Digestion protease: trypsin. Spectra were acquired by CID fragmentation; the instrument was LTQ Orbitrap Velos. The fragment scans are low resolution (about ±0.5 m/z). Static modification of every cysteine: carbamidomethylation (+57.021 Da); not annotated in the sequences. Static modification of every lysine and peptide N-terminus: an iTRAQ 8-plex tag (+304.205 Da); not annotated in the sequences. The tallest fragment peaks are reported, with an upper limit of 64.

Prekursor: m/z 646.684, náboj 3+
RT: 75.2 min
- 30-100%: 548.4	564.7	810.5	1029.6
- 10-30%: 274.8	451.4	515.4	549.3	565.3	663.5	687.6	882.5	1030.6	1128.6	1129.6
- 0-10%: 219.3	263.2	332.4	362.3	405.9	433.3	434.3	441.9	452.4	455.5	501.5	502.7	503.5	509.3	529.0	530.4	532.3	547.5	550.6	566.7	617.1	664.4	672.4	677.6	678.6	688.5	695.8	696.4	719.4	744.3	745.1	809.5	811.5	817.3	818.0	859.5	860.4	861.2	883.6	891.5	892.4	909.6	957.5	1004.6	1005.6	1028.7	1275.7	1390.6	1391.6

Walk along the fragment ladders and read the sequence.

Charge 3+ and m/z 646.684 put the neutral mass of the precursor at 1937.030 Da.

The y series is read from the C-terminus and starts from water plus a proton (19.018):
y1 451.4: +432.4 = K(+304.21)
y2 548.4: +97.0 = P
y3 663.5: +115.1 = D
y4 810.5: +147.0 = F
y5 909.6: +99.1 = V
What is left from the last y ion to MH+: 1028.4 = residues not identified by this step

From the N-terminus, the b series, with one proton (1.007) as its origin:
b1 434.3: +433.3 = E with the terminal +304.21
b2 547.5: +113.2 = L/I
b4 719.4: +171.9 = a gap consistent with A + T, or D + G
b5 882.5: +163.1 = Y
b6 1029.6: +147.1 = F
b7 1128.6: +99.0 = V
b9 1390.6: +262.0 = a gap consistent with D + F, or D + M(+15.99), or M + M, or V + Y
Gap from the last b ion to MH+ - H2O: 529.4 = a gap consistent with K(+304.21) + P

From these steps alone: EL[171.9 Da]YFVFDPK. L = Leu or Ile.

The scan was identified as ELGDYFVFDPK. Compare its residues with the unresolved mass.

GD weighs 172.048, for the gap of 171.9.
The whole peptide comes to 1937.040 Da, against 1937.030 measured.

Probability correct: 99%
Ions assigned: 548.4 = y2, 1029.6 = b6, 564.7 = b7^2, 810.5 = y4, 274.8 = y2^2, 663.5 = y3, 1128.6 = b7, 882.5 = b5, 515.4 = b6^2, 451.4 = y1, 1030.6 = b6+i, 687.6 = y9-H2O^2 or b9-NH3^2, 549.3 = y2+i, 1129.6 = b7+i, 811.5 = y4+i, 1390.6 = b9, 547.5 = b2, 405.9 = y4^2, 883.6 = b5+i, 719.4 = b4, 434.3 = b1, 664.4 = y3+i, 909.6 = y5, 332.4 = y3^2, 455.5 = y5^2, 452.4 = y1+i